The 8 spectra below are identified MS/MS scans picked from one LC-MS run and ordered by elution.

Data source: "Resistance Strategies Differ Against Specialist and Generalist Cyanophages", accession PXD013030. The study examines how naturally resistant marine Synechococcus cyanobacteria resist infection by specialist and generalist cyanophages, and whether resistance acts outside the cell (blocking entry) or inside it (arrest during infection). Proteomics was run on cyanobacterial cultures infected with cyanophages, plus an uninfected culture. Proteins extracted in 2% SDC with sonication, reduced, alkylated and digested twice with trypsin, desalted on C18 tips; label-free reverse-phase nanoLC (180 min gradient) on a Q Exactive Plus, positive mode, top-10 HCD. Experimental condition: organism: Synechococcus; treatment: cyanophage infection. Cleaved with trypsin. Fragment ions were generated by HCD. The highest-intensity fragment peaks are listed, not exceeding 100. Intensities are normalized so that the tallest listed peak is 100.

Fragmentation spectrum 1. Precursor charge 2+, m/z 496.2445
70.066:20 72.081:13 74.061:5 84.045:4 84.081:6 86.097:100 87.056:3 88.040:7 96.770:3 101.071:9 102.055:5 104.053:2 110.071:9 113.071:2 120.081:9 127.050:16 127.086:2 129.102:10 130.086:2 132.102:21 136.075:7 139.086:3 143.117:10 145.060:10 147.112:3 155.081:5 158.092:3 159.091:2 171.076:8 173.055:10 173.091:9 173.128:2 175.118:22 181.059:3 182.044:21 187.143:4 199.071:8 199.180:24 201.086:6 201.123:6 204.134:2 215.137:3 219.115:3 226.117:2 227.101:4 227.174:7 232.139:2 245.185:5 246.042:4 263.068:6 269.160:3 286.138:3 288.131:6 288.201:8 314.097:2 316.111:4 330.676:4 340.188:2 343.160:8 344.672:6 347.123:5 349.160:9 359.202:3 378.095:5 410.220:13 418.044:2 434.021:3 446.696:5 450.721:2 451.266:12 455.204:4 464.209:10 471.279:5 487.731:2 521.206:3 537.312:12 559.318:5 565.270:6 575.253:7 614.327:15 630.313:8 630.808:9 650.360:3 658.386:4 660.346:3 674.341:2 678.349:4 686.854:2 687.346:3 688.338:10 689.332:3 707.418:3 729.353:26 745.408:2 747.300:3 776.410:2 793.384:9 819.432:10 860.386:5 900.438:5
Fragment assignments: 70.07 imm. P, 84.05 imm. E-H2O, 86.10 imm. L/I, 87.06 imm. N, 88.04 imm. D, 102.06 imm. E, 110.07 imm. H, 132.10 y1, 145.06 a2, 173.06 b2, 227.17 y2-H2O, 245.19 y2, 340.19 int(PEL), 349.16 int(PNH), 410.22 y7²⁺, 471.28 y4, 487.73 precursor-NH3²⁺, 521.21 b5, 575.25 int(PNHPE), 688.34 int(PNHPEL), 747.30 b7, 819.43 y7, 860.39 b8
Possible peptides: {"GDPNHPELI": "95%"}
Mods: none
Explained intensity: 36%
Likely also present: DM(+15.99)DYYLR [z=2] - 175.12 y1, 263.07 b2, 288.20 y2, 378.10 b3, 451.27 y3, 614.33 y4, 729.35 y5

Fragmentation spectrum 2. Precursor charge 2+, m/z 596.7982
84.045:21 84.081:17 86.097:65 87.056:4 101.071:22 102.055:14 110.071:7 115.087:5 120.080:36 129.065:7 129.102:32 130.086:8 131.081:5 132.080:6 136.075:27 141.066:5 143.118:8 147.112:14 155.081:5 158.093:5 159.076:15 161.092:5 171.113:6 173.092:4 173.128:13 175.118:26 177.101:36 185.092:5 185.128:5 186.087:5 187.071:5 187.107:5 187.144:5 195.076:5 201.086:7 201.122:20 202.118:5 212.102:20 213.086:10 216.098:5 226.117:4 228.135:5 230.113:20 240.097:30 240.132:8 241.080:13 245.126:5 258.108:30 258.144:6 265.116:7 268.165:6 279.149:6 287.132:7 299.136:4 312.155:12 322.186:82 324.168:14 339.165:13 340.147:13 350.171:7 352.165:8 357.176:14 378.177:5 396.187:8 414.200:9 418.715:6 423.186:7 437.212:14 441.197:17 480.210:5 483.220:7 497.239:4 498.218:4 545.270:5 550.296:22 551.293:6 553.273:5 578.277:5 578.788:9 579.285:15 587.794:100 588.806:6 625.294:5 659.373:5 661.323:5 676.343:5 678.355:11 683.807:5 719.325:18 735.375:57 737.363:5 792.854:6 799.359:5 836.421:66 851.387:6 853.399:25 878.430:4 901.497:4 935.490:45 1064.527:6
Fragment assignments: 84.05 imm. E-H2O, 86.10 imm. L/I, 101.07 a1, 102.06 imm. E, 120.08 imm. F, 131.08 int(TG-CO), 141.07 int(TG-H2O), 158.09 y1-NH3, 159.08 int(TG), 173.13 int(VT-CO), 175.12 y1, 186.09 int(GQ), 201.12 int(VT), 230.11 a2, 240.10 b2-H2O, 240.13 int(VTG-H2O), 241.08 b2-NH3, 258.11 b2, 258.14 int(VTG), 287.13 int(TGQ), 322.19 y2, 339.17 b3-H2O, 340.15 b3-NH3, 357.18 b3, 414.20 int(GQLD), 418.72 y7²⁺, 437.21 y3, 441.20 b4-NH3, 497.24 b5-H2O, 498.22 b5-NH3, 550.30 y4, 587.79 precursor-H2O²⁺, 625.29 b6-H2O, 661.32 y5-NH3, 678.36 y5, 735.38 y6, 836.42 y7, 853.40 b8-H2O, 935.49 y8, 1064.53 y9
Possible peptides: {"QEVTGQLDFR": "99%"}
Mods: none
Explained intensity: 64%

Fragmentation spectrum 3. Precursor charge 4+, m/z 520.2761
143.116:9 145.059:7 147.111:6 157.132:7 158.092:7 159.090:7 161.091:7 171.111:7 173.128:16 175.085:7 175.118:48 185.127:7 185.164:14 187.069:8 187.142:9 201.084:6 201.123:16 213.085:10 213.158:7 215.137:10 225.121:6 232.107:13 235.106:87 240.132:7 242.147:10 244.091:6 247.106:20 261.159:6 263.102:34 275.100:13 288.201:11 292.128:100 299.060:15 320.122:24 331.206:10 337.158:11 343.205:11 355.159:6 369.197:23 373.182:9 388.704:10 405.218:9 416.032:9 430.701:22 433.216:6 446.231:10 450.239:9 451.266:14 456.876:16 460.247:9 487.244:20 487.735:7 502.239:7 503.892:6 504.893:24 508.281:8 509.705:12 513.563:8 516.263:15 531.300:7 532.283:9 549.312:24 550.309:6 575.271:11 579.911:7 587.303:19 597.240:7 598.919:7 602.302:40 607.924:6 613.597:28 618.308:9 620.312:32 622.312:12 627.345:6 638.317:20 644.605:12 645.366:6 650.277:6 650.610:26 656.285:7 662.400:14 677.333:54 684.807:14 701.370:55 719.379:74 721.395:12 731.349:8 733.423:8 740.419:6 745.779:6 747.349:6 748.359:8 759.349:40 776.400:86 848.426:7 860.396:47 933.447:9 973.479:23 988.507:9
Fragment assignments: 158.09 y1-NH3, 175.12 y1, 244.09 int(ADG), 337.16 b3, 369.20 y3, 430.70 y8²⁺, 433.22 b4-NH3, 450.24 b4, 487.24 y9²⁺, 516.26 y4, 531.30 b5-H2O, 532.28 b5-NH3, 549.31 b5, 587.30 y5, 645.37 b6-NH3, 662.40 b6, 733.42 b7, 759.35 y7, 860.40 y8, 973.48 y9, 988.51 b10-H2O
Possible peptides: {"QAHLVLADGTVLTGDAFGHR": "99%"}
Mods: none
Explained intensity: 23%

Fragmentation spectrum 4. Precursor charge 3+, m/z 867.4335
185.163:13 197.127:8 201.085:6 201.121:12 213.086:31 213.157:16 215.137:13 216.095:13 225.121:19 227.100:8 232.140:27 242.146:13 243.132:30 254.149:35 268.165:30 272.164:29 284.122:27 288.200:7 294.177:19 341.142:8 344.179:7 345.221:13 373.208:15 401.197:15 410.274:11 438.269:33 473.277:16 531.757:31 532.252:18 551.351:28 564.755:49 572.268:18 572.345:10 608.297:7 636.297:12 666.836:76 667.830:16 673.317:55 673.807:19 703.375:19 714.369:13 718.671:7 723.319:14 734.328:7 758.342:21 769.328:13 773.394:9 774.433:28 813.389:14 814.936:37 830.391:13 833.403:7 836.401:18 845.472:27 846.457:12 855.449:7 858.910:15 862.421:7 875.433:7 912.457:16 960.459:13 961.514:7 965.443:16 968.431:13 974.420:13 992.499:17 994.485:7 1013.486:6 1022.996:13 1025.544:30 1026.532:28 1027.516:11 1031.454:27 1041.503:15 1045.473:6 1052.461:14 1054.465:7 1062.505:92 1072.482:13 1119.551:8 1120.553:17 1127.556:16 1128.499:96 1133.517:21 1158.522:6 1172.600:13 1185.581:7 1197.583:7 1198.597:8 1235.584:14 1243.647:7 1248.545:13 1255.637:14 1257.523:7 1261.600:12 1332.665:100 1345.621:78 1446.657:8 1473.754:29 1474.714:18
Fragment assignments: 242.15 int(AIG), 268.17 b3, 284.12 int(PDA), 294.18 y2, 410.27 a5, 438.27 b5, 531.76 y9²⁺, 551.35 b6, 608.30 y5, 673.32 y12²⁺, 723.32 y6, 758.34 y14-H2O²⁺, 836.40 y7, 965.44 y8, 968.43 y18²⁺, 1045.47 y9-NH3, 1062.51 y9, 1133.52 y10, 1248.55 y11, 1255.64 b14, 1345.62 y12, 1446.66 y13
Possible peptides: {"GLPVAIGGPFASSTPDAPELDQADFK": "90%"}
Mods: none
Explained intensity: 29%

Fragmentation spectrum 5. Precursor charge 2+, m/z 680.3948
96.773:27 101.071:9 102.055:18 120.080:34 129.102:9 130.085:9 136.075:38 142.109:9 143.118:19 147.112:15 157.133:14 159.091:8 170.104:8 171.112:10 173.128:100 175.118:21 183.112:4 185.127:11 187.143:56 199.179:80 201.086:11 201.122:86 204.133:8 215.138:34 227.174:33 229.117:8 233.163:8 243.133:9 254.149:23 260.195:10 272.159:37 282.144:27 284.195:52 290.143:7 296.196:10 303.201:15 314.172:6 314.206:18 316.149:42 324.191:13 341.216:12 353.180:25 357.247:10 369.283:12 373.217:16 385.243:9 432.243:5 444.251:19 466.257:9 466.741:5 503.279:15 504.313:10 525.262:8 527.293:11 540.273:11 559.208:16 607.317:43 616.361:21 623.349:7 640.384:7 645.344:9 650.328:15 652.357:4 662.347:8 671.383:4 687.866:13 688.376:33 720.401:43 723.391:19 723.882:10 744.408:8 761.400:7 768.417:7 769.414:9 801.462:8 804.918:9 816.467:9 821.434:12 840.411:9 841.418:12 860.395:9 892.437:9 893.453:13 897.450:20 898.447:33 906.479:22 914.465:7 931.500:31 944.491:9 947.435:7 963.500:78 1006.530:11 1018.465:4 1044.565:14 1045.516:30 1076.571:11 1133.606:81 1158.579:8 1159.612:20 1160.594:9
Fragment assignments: 136.08 imm. Y, 159.09 imm. W, 175.12 y1, 199.18 a2, 227.17 b2, 284.20 b3, 341.22 int(IGLG), 373.22 y3, 444.25 y4, 607.32 y5, 640.38 b6, 671.38 precursor-H2O²⁺, 720.40 y6, 906.48 y7, 963.50 y8, 1133.61 y10
Possible peptides: {"LIGLGWLYAPTR": "99%"}
Mods: none
Explained intensity: 29%

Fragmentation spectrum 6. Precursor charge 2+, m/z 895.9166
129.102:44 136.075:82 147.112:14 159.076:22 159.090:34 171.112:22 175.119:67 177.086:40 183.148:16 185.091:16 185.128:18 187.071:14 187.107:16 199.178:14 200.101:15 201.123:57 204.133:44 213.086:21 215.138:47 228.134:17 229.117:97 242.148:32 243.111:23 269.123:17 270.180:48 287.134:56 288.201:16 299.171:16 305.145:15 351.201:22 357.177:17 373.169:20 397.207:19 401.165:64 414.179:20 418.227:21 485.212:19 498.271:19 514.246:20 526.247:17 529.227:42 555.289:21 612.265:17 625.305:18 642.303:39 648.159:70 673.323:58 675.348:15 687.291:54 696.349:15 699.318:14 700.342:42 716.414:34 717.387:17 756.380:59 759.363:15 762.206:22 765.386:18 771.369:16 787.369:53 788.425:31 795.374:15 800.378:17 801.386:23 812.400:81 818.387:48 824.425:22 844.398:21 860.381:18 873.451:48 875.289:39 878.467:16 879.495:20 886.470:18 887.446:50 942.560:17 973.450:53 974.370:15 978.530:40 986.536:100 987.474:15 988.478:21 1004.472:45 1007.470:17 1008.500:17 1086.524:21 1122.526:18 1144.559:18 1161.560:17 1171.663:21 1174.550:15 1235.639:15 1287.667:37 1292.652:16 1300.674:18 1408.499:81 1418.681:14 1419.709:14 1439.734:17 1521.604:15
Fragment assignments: 159.08 y2-H2O, 159.09 imm. W, 177.09 y2, 201.12 a2, 229.12 b2, 287.13 y3-H2O, 305.15 y3, 357.18 int(DLQ), 401.17 int(LGDD), 418.23 y4, 687.29 y7-H2O, 759.36 a7, 787.37 b7, 800.38 y8-H2O, 818.39 y8, 973.45 b8, 1004.47 y9, 1086.52 b9
Possible peptides: {"VEIDC(+57.02)VAWLGDDLQTG": "90%"}
Mods: carbamidomethylation on C5
Explained intensity: 24%

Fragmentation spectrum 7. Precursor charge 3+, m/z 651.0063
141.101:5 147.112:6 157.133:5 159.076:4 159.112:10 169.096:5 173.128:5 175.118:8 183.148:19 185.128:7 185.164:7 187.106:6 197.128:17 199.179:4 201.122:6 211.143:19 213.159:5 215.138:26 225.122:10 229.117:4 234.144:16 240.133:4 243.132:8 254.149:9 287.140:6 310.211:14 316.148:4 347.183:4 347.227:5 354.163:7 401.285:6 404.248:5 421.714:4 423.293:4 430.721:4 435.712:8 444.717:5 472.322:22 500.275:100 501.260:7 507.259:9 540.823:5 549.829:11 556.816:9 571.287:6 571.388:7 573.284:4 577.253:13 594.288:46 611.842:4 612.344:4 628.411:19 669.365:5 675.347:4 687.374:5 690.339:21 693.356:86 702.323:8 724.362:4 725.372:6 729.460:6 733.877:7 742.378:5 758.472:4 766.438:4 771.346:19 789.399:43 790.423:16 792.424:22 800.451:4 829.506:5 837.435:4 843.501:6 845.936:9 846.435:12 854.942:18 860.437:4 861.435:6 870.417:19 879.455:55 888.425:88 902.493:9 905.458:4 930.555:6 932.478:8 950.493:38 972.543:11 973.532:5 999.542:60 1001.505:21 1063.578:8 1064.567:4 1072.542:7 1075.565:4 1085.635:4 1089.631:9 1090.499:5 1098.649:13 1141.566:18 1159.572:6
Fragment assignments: 147.11 y1, 157.13 int(IA-CO), 159.08 int(AS), 159.11 int(SV-CO), 169.10 int(SV-H2O), 173.13 int(LS-CO), 185.13 int(IA), 185.16 int(VI-CO), 187.11 int(SV), 197.13 int(TI-H2O), 201.12 int(LS), 213.16 int(VI), 215.14 int(TI), 229.12 int(ID), 234.14 y2, 316.15 int(ESV), 347.18 y6²⁺, 347.23 y3, 435.71 b8-H2O²⁺, 444.72 b8²⁺, 501.26 b9²⁺, 507.26 y4, 571.29 b11-H2O²⁺, 573.28 b5, 594.29 y5, 675.35 y6-H2O, 693.36 y6, 702.32 b6, 771.35 b7-H2O, 792.42 y7, 860.44 a8, 870.42 b8-H2O, 879.46 y8, 888.43 b8, 932.48 y9-H2O, 950.49 y9, 1001.51 b9, 1063.58 y10, 1072.54 b10, 1141.57 b11-H2O, 1159.57 b11
Possible peptides: {"KDTIDESVIASVVSC(+57.02)LSK": "99%"}
Mods: carbamidomethylation on C15
Explained intensity: 49%
Likely also present: EIELEDHIENTGVALIR [z=3] - 175.12 y1, 243.13 b2, 401.29 y3, 472.32 y4, 571.39 y5, 628.41 y6, 729.46 y7, 843.50 y8, 972.54 y9

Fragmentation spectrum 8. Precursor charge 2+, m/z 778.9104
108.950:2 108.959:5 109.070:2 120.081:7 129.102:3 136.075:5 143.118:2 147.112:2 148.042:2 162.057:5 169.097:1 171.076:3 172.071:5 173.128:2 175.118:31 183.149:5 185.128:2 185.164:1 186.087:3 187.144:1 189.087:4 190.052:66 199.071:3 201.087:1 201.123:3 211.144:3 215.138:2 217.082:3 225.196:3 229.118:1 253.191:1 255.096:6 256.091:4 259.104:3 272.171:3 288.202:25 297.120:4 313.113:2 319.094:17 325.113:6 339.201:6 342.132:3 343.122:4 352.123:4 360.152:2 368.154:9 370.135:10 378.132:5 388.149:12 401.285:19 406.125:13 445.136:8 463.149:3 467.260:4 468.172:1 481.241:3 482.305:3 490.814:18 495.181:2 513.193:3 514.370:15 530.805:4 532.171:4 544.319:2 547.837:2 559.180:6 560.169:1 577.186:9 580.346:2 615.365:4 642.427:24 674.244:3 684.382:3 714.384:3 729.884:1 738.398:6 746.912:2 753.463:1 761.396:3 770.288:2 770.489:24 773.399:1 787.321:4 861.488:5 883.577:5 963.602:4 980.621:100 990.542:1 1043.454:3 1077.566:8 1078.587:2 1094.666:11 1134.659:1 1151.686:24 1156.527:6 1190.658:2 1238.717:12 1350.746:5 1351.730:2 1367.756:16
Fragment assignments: 162.06 a1, 172.07 int(GN), 175.12 y1, 183.15 int(PL-CO), 189.09 int(ES-CO), 190.05 b1, 199.07 int(ES-H2O), 211.14 int(PL), 217.08 int(ES), 255.10 b2-CH4SO, 259.10 int(SGN), 288.20 y2, 319.09 b2, 339.20 int(PLQ), 378.13 a3, 401.29 y3, 406.13 b3, 445.14 b4-H2O, 463.15 b4, 467.26 int(PLQQ), 482.31 y8-NH3²⁺, 490.81 y8²⁺, 513.19 b5-CH4SO, 514.37 y4, 547.84 y9²⁺, 559.18 b5-H2O, 560.17 b5-NH3, 577.19 b5, 580.35 int(PLQQL), 642.43 y5, 674.24 b6, 684.38 y12²⁺, 753.46 y6-NH3, 770.49 y6, 787.32 b7, 883.58 y7, 963.60 y8-NH3, 980.62 y8, 1094.67 y9, 1134.66 y10-NH3, 1151.69 y10, 1156.53 b10, 1238.72 y11, 1367.76 y12
Possible peptides: {"(+42.01)-M(+15.99)ESGNPLQQLLLR": "99%"}
Mods: acetylation on the N-terminus and oxidation on M1
Explained intensity: 74%